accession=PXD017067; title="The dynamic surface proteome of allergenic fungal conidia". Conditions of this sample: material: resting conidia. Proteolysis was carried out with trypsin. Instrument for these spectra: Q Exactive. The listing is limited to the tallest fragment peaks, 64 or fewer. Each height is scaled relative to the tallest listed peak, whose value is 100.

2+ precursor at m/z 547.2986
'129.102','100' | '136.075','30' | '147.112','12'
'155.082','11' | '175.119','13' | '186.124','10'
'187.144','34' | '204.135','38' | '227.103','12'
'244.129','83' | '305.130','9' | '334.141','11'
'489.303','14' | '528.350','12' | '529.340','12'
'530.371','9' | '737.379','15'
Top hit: KDIAEGYLGK, probability 0.90
Elemental formula: C49H80N12O16; Theoretical neutral mass: 1092.5815 Da; Error: +1.0 ppm; Order not shown by the fragments: K1-D2, A4-L8
Labelled peaks: {"y1-H2O": 129.102, "b2": 244.129, "y2": 204.135, "imm. Y": 136.075, "y7": 737.379, "y1": 147.112, "b2-NH3": 227.103, "y2-H2O": 186.124}